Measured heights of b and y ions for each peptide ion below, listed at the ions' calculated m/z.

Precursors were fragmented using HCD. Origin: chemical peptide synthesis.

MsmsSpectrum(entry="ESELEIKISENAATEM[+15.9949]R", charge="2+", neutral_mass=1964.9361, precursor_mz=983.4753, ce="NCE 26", peaks={
    175.119: (212, "y1"),
    322.154: (154, "y2"),
    346.124: (365, "b3"),
    459.209: (231, "b4"),
    588.251: (442, "b5"),
    623.282: (96, "y5"),
    633.311: (96, "y11++"),
    689.853: (269, "y12++"),
    694.319: (154, "y6"),
    701.335: (404, "b6"),
    754.375: (173, "y13++"),
    808.362: (173, "y7"),
    810.917: (173, "y14++"),
    937.404: (212, "y8"),
    942.514: (558, "b8"),
    1024.436: (1000, "y9"),
    1029.546: (96, "b9"),
    1137.521: (635, "y10"),
    1158.589: (96, "b10"),
    1265.615: (654, "y11"),
    1378.699: (289, "y12")
})

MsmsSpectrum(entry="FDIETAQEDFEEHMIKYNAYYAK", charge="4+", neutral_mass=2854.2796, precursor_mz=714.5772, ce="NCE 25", peaks={
    147.113: (50, "y1"),
    218.150: (30, "y2"),
    263.103: (830, "b2"),
    376.187: (280, "b3"),
    381.213: (20, "y3"),
    446.714: (10, "y7++"),
    467.904: (10, "y11+++"),
    505.229: (210, "b4"),
    510.761: (30, "y8++"),
    510.919: (20, "y12+++"),
    544.277: (20, "y4"),
    553.933: (10, "y13+++"),
    567.303: (20, "y9++"),
    602.956: (60, "y14+++"),
    606.277: (90, "b5"),
    615.314: (40, "y5"),
    632.823: (40, "y10++"),
    641.298: (60, "y15+++"),
    677.314: (60, "b6"),
    684.312: (110, "y16+++"),
    701.353: (90, "y11++"),
    726.998: (270, "y17+++"),
    729.357: (20, "y6"),
    750.677: (490, "y18+++"),
    765.874: (70, "y12++"),
    784.360: (1000, "y19+++"),
    805.373: (30, "b7"),
    827.374: (760, "y20+++"),
    830.395: (70, "y13++"),
    865.069: (530, "y21+++"),
    892.420: (70, "y7"),
    903.411: (160, "y22+++"),
    903.732: (240, "b22+++"),
    903.930: (110, "y14++"),
    961.443: (230, "y15++"),
    1020.515: (40, "y8"),
    1025.964: (340, "y16++"),
    1049.442: (10, "b9"),
    1089.994: (160, "y17++"),
    1125.512: (150, "y18++"),
    1176.036: (150, "y19++"),
    1240.557: (50, "y20++")
})

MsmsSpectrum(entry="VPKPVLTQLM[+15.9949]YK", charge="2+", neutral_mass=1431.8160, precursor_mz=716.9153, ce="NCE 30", peaks={
    147.113: (49, "y1"),
    197.128: (346, "b2"),
    310.176: (99, "y2"),
    325.223: (383, "b3"),
    422.276: (37, "b4"),
    457.212: (62, "y3"),
    521.345: (25, "b5"),
    554.807: (161, "y9++"),
    570.296: (49, "y4"),
    618.855: (309, "y10++"),
    634.429: (37, "b6"),
    667.381: (222, "y11++"),
    698.354: (25, "y5"),
    799.402: (148, "y6"),
    863.535: (37, "b8"),
    912.486: (111, "y7"),
    1011.554: (62, "y8"),
    1108.607: (1000, "y9"),
    1123.654: (25, "b10"),
    1236.702: (123, "y10"),
    1333.755: (25, "y11")
})

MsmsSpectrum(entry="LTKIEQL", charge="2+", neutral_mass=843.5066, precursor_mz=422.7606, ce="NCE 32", peaks={
    132.102: (1000, "y1"),
    215.139: (450, "b2"),
    260.160: (250, "y2"),
    343.234: (900, "b3"),
    389.203: (130, "y3"),
    456.318: (360, "b4"),
    502.287: (90, "y4"),
    585.361: (370, "b5"),
    630.382: (690, "y5"),
    713.419: (260, "b6"),
    731.430: (870, "y6")
})